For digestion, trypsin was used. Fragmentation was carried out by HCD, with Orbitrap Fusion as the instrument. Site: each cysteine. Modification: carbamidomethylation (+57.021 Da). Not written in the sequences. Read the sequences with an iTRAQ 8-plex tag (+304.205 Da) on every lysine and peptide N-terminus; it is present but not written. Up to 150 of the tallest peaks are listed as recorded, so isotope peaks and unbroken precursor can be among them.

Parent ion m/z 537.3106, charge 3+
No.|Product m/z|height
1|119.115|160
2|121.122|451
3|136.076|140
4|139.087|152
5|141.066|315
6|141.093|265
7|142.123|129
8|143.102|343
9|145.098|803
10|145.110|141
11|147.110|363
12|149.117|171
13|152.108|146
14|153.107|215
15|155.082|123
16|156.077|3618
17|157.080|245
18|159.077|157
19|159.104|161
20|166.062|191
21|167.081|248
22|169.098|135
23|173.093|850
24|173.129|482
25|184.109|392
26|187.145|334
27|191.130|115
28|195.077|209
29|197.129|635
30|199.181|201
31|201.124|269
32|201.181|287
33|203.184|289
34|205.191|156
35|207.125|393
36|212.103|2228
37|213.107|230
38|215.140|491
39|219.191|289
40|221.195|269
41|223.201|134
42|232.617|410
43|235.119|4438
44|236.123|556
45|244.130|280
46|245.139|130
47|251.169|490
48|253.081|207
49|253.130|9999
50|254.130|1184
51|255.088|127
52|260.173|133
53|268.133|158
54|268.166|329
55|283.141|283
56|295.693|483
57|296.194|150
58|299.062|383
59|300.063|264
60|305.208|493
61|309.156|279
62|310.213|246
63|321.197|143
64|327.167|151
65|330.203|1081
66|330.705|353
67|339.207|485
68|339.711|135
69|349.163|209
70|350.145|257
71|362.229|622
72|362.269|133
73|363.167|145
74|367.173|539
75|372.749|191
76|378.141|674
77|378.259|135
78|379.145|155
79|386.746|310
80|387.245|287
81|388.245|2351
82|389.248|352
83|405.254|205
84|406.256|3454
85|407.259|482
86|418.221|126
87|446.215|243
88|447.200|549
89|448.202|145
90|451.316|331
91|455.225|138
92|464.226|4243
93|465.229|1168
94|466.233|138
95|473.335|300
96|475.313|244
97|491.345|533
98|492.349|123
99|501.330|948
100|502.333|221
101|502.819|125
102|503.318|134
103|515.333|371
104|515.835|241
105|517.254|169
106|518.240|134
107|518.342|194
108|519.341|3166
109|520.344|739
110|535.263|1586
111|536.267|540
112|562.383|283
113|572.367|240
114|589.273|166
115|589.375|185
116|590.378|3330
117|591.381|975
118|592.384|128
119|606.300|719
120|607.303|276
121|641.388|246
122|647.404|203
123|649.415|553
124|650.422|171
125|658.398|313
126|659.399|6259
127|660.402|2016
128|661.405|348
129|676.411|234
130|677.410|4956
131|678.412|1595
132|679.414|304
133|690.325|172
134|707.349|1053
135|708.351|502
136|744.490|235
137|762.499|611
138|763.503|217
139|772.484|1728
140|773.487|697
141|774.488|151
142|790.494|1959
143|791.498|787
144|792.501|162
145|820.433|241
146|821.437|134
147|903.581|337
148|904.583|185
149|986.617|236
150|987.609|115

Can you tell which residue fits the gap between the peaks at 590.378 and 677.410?
gap=87.032; residue=serine (S); residue mass=87.032

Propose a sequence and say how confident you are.
* TIASLLTAAPNPH [0.99]

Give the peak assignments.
[(253.130, "y2"), (659.399, "b4-18"), (677.410, "b4"), (235.119, "y2-18"), (464.226, "y4"), (156.077, "y1"), (406.256, "b1"), (590.378, "b3"), (519.341, "b2"), (212.103, "int PN"), (660.402, "b4-18 iso1"), (790.494, "b5"), (772.484, "b5-18"), (678.412, "b4 iso1"), (535.263, "y5"), (465.229, "y4 iso1"), (707.349, "y7"), (591.381, "b3 iso1"), (501.330, "b2-18"), (173.093, "int TA"), (145.098, "int TA-28"), (791.498, "b5 iso1"), (520.344, "b2 iso1"), (606.300, "y6"), (773.487, "b5-18 iso1"), (197.129, "int LT-18"), (762.499, "a5"), (236.123, "y2-18 iso1"), (649.415, "a4"), (447.200, "y4-17"), (536.267, "y5 iso1"), (367.173, "y3"), (491.345, "a2"), (708.351, "y7 iso1"), (215.140, "int LT"), (173.129, "int SL-28"), (407.259, "b1 iso1"), (121.122, "tag reporter"), (232.617, "y4^2"), (184.109, "int PN-28"), (661.405, "b4-18 iso2"), (903.581, "b6"), (187.145, "int LT-28"), (141.066, "int AS-18"), (679.414, "b4 iso2"), (283.141, "int APN"), (562.383, "a3"), (244.130, "int TAA"), (309.156, "int PNP"), (607.303, "y6 iso1"), (201.124, "int SL"), (350.145, "y3-17"), (157.080, "y1 iso1"), (446.215, "y4-18"), (820.433, "y8"), (572.367, "b3-18"), (986.617, "b7-18"), (213.107, "int PN iso1"), (502.333, "b2-18 iso1"), (763.503, "a5 iso1"), (349.163, "y3-18"), (904.583, "b6 iso1"), (690.325, "y7-17"), (650.422, "a4 iso1"), (589.273, "y6-17"), (792.501, "b5 iso2"), (119.115, "tag reporter"), (268.133, "y5^2"), (159.077, "int AS"), (774.488, "b5-18 iso2"), (448.202, "y4-17 iso1"), (466.233, "y4 iso2"), (169.098, "int AP"), (518.240, "y5-17"), (821.437, "y8 iso1"), (592.384, "b3 iso2"), (492.349, "a2 iso1"), (155.082, "int TA-18")]

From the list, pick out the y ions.
y1, y2, y3, y4, y5, y6, y7 and y8.

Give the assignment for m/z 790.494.
Ion b5 is the peak at m/z 790.494: the first 5 residues (TIASL), charge 1+.